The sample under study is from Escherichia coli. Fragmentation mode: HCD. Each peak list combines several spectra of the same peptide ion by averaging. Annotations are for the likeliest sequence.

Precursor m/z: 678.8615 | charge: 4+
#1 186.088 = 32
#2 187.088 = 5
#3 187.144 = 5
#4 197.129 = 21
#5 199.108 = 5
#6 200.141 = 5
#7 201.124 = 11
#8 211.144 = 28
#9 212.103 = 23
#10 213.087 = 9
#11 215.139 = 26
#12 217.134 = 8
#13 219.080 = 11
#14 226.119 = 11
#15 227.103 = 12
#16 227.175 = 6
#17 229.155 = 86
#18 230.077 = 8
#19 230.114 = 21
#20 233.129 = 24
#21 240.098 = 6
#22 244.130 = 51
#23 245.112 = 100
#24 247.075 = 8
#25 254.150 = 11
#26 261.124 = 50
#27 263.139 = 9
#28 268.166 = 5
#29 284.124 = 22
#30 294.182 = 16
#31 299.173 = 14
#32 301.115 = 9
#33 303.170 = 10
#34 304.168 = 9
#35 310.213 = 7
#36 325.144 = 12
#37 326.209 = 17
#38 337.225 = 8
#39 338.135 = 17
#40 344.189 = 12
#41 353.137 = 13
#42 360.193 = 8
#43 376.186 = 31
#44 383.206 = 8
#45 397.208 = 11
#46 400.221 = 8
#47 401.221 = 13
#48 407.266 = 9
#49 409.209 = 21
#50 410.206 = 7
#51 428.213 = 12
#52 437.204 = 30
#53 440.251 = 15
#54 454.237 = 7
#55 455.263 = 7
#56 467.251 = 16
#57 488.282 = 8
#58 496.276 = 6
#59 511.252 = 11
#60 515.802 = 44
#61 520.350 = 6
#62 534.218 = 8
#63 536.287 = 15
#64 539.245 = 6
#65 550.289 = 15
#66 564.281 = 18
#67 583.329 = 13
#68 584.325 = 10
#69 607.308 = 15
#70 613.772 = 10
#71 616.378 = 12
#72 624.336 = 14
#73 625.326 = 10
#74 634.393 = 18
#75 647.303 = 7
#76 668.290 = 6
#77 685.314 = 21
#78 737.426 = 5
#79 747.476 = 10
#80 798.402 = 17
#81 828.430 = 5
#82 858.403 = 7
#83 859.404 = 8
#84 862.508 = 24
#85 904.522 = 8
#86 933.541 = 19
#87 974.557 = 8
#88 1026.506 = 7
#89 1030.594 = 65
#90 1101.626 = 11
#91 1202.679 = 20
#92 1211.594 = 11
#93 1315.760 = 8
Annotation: 294.182 y2 +FK, 407.266 y3 +L, 520.350 y4 +I, 634.393 y5 +N, 747.476 y6 +L, 862.508 y7 +D, 933.541 y8 +A, 1030.594 y9 +P, 515.802 y9²⁺, 1101.626 y10 +A, 1202.679 y11 +T, 1315.760 y12 +L, 186.088 b2 +GQ, 299.173 b3 +L, 428.213 b4 +E, 685.314 b6 +QE, 798.402 b7 +I, 1026.506 b9 +LD, 1211.594 b11 +NA, 410.206 b4-H2O, 539.245 b5-NH3, 668.290 b6-NH3, 400.221 a4, 284.124 PAD internal, 301.115 DNA internal, 383.206 WLT-H2O internal, 397.208 PADL internal, 401.221 WLT internal, 488.282 NILF internal, 511.252 PADLN internal, 624.336 PADLNI internal, 187.088 b2 isotope
Sequence: GQLEQEILDNAWLTAPADLNILFK (prob. 99%)
Modified residues: none
Theoretical neutral mass: 2711.4170 Da
Share of listed intensity explained: 33%
Bond coverage: 18 of 23
Protein: UPF0301 protein YqgE (yqgE, P0A8W5)